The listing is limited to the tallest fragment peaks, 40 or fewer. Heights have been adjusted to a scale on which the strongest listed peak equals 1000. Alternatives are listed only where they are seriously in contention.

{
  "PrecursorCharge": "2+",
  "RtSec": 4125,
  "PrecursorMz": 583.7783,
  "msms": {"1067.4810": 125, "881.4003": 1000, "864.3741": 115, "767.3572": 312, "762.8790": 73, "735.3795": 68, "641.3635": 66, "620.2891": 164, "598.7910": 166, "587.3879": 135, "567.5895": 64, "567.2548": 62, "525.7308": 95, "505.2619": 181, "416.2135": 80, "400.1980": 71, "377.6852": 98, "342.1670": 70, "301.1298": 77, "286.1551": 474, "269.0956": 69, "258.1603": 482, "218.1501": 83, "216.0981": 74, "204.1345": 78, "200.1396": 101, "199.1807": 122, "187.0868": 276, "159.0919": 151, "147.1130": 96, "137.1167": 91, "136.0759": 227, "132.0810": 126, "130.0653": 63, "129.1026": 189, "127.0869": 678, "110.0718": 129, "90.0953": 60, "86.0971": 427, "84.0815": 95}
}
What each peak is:
- y(1), 147.1130
- y(2), 218.1501
- y(5), 505.2619
- y(6), 620.2891
- y(7), 767.3572
- y(8), 881.4003
- y(9), 1067.4810
- b(2), 286.1551
- b(3), 400.1980
- y(1)-H2O, 129.1026
- y(2)-H2O, 200.1396
- y(8)-NH3, 864.3741
- y(9)-NH3(2+), 525.7308
- a(2), 258.1603
- int WN, 301.1298
- K-NH3 immonium, 84.0815
- W immonium, 159.0919
Likeliest peptide: VWNFDGTEAK
P(correct): 99%
Monoisotopic mass: 1165.5404 Da
Error: +1.4 ppm
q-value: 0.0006
Taxon: Drosophila melanogaster
Neutral mass: 1165.542 Da
Residues the ladder does not order: G6-E8

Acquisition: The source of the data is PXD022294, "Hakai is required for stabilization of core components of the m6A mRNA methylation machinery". Sample origin: Drosophila melanogaster. Experimental condition: strain: S2R+; material: cells; silac mix: Hakai knockdown (heavy) vs lacZ control knockdown (light), forward. enzyme=trypsin. Instrument: Q Exactive Plus (fragmentation by HCD).